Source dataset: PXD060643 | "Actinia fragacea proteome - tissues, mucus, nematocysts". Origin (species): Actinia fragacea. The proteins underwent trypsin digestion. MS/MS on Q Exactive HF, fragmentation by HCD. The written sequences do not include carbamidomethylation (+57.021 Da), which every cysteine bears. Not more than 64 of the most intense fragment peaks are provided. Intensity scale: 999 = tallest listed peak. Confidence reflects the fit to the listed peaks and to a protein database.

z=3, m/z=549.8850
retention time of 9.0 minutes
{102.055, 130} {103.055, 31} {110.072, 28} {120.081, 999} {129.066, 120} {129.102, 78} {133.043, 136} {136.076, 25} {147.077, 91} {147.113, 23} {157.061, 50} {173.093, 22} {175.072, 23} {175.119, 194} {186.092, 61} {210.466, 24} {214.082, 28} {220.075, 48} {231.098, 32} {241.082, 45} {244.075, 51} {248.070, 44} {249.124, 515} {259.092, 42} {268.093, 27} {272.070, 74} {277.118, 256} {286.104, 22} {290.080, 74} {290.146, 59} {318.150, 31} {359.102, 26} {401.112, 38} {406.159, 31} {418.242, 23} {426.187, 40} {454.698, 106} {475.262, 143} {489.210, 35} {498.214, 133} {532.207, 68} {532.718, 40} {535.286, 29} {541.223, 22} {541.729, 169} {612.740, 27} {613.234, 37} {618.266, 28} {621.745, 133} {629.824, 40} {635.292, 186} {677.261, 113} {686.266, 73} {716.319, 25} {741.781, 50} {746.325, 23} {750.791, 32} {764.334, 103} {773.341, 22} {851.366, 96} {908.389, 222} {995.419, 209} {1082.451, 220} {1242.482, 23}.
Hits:
1. FEECSSGSECGKDR: 0.99
Mods: only the fixed ones | Formula: C63H98N20O28S2 | Monoisotopic mass: 1646.6301 Da | Mass error: +1.9 ppm | Matched intensity: 86% | Backbone bonds with an ion: 13 of 13 | Measured neutral mass: 1646.633 Da | Specificity: one end was not made by the enzyme | Residues whose order the peaks leave open: none
Fragment matches:
imm(F): 120.081
a2: 249.124
b2: 277.118
y8: 908.389
y10: 1082.451
y9: 995.419
y1: 175.119
y5: 635.292
y10++: 541.729
y4: 475.262
imm(C(cam)): 133.043
y11++: 621.745
y9++: 498.214
imm(E): 102.055
y12-H2O++: 677.261
y8++: 454.698
y6: 764.334
y7: 851.366
internal-SS-CO: 147.077
internal-EC-H2O: 272.070
internal-EC: 290.080
y12++: 686.266
y2: 290.146
y13-H2O++: 741.781
internal-SS-H2O: 157.061
internal-CS-CO: 220.075
internal-EE-H2O: 241.082
internal-CS: 248.070
internal-EE: 259.092
y7++: 426.187
y11-NH3++: 613.234
y9-H2O++: 489.210
internal-EE-CO: 231.098
y13++: 750.791
y5++: 318.150
b3: 406.159
y5-NH3: 618.266
y11-H2O++: 612.740
y6-H2O: 746.325
y11: 1242.482
y3: 418.242
internal-SS: 175.072